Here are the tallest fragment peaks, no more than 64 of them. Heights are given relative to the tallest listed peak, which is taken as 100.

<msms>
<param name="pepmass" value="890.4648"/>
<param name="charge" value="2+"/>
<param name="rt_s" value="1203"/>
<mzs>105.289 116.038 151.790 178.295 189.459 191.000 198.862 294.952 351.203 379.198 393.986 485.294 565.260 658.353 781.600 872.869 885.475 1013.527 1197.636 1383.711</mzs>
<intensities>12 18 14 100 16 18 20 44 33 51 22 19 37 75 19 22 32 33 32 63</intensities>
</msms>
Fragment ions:
  658.353 y6
  1383.711 y13
  379.198 b4-H2O
  565.260 b6-H2O
  1013.527 y9
  1197.636 y11
  885.475 y8
Candidates, best first:
1. EPAVGEALQVQPSTPTR - 90%
Modifications: none | Chemical formula: C76H126N22O27 | Precursor mass error: -0.7 ppm | Cleavages seen: 5 of 16 | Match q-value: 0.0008 | Neutral mass: 1778.915 Da

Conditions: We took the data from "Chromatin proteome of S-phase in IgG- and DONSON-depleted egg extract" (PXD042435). Sample: Xenopus laevis. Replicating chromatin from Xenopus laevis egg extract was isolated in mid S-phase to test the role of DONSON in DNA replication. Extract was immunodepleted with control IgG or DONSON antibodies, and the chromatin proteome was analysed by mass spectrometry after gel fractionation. Recorded for this sample: material: egg extract replicating chromatin; fraction: band 02. Cleavage enzyme: trypsin. Analysis was carried out on Orbitrap Fusion Lumos.